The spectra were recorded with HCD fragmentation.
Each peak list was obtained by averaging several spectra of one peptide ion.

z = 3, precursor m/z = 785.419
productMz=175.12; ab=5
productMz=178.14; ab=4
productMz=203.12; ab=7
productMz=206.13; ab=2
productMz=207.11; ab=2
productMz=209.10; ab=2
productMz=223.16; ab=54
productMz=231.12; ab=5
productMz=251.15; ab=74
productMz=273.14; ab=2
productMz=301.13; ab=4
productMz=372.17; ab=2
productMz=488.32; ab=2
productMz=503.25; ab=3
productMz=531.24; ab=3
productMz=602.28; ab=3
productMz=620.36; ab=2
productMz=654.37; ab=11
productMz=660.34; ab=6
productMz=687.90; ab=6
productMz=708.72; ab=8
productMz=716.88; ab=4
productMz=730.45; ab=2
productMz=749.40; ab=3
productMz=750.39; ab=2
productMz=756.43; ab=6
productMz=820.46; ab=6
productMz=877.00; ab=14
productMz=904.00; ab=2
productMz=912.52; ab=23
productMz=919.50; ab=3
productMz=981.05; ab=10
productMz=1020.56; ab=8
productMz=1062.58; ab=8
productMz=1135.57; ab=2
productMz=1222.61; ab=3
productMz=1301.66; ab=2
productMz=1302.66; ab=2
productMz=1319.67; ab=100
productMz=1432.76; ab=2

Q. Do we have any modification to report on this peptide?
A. None to report.

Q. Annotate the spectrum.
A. 175.12 -> y1, 488.32 -> y4, 730.45 -> y6, 687.90 -> y11(2+), 756.43 -> y12(2+), 820.46 -> y13(2+), 877.00 -> y14(2+), 912.52 -> y15(2+), 981.05 -> y16(2+), 654.37 -> y16(3+), 1062.58 -> y17(2+), 708.72 -> y17(3+), 231.12 -> b2, 531.24 -> b4, 602.28 -> b5, 904.00 -> y15-17(2+), 203.12 -> a2, 503.25 -> a4, 372.17 -> int YHA

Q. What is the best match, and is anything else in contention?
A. MVYHALQHPLYRDIETIVR
Posterior probability: 0.99